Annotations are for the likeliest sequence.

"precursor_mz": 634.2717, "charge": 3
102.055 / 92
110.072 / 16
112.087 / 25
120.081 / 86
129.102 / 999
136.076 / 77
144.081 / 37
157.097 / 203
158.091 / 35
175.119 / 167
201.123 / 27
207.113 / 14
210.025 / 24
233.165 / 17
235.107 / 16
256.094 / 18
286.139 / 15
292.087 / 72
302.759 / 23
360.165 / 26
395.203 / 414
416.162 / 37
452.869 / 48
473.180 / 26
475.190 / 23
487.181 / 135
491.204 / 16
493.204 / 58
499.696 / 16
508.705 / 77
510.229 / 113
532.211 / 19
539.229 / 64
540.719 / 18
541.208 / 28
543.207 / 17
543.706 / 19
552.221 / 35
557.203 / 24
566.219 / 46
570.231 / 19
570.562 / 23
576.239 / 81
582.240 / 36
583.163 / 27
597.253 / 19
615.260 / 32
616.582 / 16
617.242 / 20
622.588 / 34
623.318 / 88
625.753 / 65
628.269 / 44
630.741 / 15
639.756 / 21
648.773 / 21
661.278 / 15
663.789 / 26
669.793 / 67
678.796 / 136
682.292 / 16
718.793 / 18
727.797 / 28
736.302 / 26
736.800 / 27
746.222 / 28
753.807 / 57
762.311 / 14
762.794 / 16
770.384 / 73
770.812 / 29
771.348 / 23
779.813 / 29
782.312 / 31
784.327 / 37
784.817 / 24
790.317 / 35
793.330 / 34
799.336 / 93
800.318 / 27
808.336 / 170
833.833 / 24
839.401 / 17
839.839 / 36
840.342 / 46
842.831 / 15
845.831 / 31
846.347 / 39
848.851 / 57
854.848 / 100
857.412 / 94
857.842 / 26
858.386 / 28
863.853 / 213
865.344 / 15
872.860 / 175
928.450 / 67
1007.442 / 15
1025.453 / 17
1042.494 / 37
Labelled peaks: 175.119 y1 +R | 395.203 y3 +GY | 510.229 y4 +D | 623.318 y5 +I | 770.384 y6 +F | 857.412 y7 +S | 928.450 y8 +A | 1042.494 y9 +N | 736.302 y12^2+ +D[+37.9469]YI | 808.336 y14^2+ +GS | 539.229 y14^3+ | 872.860 y15^2+ +E | 582.240 y15^3+ | 615.260 y16^3+ +V | 157.097 b2 +GV | 286.139 b3 +E | 583.163 b6 +GSD[+37.9469] | 746.222 b7 +Y | 158.091 y1-NH3 | 493.204 y4-NH3 | 839.401 y7-H2O | 727.797 y12-NH3^2+ | 770.812 y13-H2O^2+ | 799.336 y14-H2O^2+ | 863.853 y15-H2O^2+ | 129.102 a2 | 628.269 precursor-H2O^3+ | 207.113 internal SF-CO | 235.107 internal SF | 102.055 immonium E | 112.087 immonium R-NH3 | 120.081 immonium F | 136.076 immonium Y | 736.800 y12^2+ 13C
Candidate: GVEGSDYINASFIDGYR and a calcium ion in place of two protons (+37.947 Da), position not fixed by the fragments, 45%; alternatively GVEGSDYINASFLDGYR and a calcium ion in place of two protons (+37.947 Da), position not fixed by the fragments, 45%
I/L variants: identical fragment masses.
Observed mass: 1899.793 Da

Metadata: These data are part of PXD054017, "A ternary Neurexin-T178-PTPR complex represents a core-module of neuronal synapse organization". Species listed for the study: Mus musculus and Rattus norvegicus. Protein digestion was performed with trypsin.